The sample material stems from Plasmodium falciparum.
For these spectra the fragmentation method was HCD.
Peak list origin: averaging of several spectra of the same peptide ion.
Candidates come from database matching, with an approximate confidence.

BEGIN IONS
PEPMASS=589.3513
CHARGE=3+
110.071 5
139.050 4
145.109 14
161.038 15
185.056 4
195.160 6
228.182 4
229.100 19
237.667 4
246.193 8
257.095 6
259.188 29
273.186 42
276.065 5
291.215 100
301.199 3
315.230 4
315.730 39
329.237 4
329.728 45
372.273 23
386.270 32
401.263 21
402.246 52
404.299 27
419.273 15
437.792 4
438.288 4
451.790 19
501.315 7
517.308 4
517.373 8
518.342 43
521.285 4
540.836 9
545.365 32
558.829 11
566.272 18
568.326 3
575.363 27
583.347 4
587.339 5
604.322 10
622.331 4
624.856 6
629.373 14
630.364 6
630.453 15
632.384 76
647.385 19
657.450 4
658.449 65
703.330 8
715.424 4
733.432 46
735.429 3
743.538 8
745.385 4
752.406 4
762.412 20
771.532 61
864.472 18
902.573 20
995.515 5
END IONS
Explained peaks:
y1 291.215
y5 632.384
b4 658.449
b5 771.532
y2-NH3 402.246
y6 733.432
b4 2+ 329.728
y3 518.342
b3 2+ 273.186
b5 2+ 386.270
b3 545.365
y4 575.363
y2-H2O 401.263
b6 902.573
b6 2+ 451.790
y7 864.472
y2 419.273
a4 630.453
tag ion 145.109
b8-H2O 2+ 558.829
a3 517.373
a5 743.538
y3-NH3 501.315
b10 2+ 624.856
y8 995.515
b9-H2O 2+ 587.339
b7 2+ 517.308
p-H2O 3+ 583.347
b2 2+ 237.667
y6-H2O 715.424
Hits:
1) [iTRAQ4plex]-K[iTRAQ4plex]GALLMMTGGVQK[iTRAQ4plex] (99%)
Molecular formula: C69[13C]9H140N19[15N]3O19S2 | Calculated monoisotopic mass: 1765.0320 Da | Intensity explained: 70%